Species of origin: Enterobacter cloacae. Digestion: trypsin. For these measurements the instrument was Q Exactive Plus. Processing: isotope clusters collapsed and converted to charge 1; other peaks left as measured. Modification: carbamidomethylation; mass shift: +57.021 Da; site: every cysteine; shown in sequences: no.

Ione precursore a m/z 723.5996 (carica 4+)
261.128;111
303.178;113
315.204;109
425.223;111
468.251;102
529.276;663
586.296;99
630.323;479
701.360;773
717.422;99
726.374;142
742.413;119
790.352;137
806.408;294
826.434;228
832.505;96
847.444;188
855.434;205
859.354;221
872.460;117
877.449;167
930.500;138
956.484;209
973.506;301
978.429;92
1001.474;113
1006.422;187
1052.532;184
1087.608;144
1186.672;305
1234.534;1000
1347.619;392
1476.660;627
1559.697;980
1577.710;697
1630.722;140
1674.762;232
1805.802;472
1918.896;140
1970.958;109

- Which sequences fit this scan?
  RFMDDHGFLDIETPMLTK(carb)ATPEGAR, probability 90%

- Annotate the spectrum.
  303.178 is y3; 529.276 is y5; 630.323 is y6; 701.360 is y7; 872.460 is y8; 973.506 is y9; 859.354 is b7; 1006.422 is b8; 1234.534 is b10; 1347.619 is b11; 1476.660 is b12; 1577.710 is b13; 1674.762 is b14; 1805.802 is b15; 1918.896 is b16; 855.434 is y8-NH3; 956.484 is y9-NH3; 1559.697 is b13-H2O; 1001.474 is b17-H2O 2+; 978.429 is a8

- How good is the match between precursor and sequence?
  The error is -1.7 ppm relative to the theoretical m/z of 723.6008.

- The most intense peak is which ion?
  What appears at m/z 1234.534 is b10, namely the first 10 residues (RFMDDHGFLD), charge 1+.

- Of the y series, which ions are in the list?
  y3, y5, y6, y7, y8 and y9.